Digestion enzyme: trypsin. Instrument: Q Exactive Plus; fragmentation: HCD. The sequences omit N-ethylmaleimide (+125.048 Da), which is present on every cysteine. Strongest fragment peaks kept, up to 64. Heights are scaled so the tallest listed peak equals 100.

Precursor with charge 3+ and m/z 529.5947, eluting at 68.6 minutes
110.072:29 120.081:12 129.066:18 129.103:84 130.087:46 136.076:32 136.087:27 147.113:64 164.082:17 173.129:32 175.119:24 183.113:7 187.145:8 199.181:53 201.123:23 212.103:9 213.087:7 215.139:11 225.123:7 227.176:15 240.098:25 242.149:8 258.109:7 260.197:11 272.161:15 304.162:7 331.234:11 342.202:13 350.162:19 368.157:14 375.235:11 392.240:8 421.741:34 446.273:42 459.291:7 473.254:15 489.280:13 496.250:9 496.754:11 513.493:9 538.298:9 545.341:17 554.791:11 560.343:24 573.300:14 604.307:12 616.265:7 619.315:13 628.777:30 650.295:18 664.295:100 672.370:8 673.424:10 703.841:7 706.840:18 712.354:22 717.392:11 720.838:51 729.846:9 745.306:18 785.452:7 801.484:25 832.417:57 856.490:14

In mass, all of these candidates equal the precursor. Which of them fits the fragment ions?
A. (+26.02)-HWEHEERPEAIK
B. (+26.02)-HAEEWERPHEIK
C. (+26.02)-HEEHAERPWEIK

It is A, (+26.02)-HWEHEERPEAIK.

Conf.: 85%
Assignments:
* 110.07 = immonium H
* 129.10 = y1-H2O
* 130.09 = y1-NH3
* 136.09 = a1
* 147.11 = y1
* 164.08 = b1
* 260.20 = y2
* 331.23 = y3
* 350.16 = b2
* 421.74 = y7++
* 554.79 = y9++
* 616.27 = b4
* 619.32 = y10++
* 628.78 = b9++
* 664.30 = b10++
* 703.84 = y11-NH3++
* 712.35 = y11++
* 720.84 = b11++
* 745.31 = b5